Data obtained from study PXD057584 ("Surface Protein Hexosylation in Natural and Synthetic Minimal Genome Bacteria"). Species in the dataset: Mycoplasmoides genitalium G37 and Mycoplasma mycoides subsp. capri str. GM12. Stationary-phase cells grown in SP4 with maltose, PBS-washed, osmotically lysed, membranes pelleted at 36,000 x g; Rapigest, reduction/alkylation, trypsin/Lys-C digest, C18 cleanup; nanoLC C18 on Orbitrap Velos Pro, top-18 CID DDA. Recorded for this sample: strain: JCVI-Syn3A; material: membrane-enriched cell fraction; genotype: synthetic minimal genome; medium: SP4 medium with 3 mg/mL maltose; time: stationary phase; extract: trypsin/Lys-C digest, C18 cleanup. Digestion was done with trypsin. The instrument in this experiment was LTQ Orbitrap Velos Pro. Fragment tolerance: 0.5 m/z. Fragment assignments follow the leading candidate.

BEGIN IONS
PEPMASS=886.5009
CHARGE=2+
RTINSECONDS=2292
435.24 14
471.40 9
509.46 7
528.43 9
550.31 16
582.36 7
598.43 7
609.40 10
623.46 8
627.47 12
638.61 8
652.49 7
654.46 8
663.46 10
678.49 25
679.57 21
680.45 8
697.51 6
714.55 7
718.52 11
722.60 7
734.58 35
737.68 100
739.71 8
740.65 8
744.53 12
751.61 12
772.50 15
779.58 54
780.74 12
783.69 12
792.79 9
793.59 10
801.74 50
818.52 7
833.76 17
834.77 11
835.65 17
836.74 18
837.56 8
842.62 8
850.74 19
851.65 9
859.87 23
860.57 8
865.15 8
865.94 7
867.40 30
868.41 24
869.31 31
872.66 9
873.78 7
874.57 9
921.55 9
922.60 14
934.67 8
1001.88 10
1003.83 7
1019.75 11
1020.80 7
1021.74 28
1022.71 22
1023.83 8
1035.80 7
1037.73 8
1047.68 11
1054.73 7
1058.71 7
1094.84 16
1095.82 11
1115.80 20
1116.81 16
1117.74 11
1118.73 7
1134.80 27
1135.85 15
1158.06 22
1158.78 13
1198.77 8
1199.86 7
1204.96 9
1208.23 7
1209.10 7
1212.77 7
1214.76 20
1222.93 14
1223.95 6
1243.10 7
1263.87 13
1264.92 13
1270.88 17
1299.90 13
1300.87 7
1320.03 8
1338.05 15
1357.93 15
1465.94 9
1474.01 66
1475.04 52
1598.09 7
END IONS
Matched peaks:
- y5, 678.49
- y6, 793.59
- y7, 922.60
- y8, 1021.74
- y9, 1134.80
- y10, 1263.87
- y12, 1474.01
- y12(2+), 737.68
- y13(2+), 801.74
- b5, 509.46
- b6, 638.61
- b7, 751.61
- b8, 850.74
- b10, 1094.84
- b11, 1222.93
- b12, 1338.05
- b14, 1598.09
- y8-H2O, 1003.83
- y10-H2O(2+), 623.46
- b7-NH3, 734.58
- b8-NH3, 833.76
- b11-H2O, 1204.96
- b8-NH3 iso1, 834.77
- b8 iso1, 851.65
- y8 iso1, 1022.71
- b10 iso1, 1095.82
- y9 iso1, 1135.85
- b11 iso1, 1223.95
- y10 iso1, 1264.92
- y12 iso1, 1475.04
Best candidate: VAKPLEIVEDKDFLR, near certain, 99%
Error: -0.4 ppm; Share of listed intensity explained: 44%; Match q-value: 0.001; Protein: Energy-coupling factor transporter ATP-binding protein EcfA1 (ecfA1, Q6MSQ1); Protein positions: 355-369; Residues the ladder does not order: V1-A2, P4-L5, F13-L14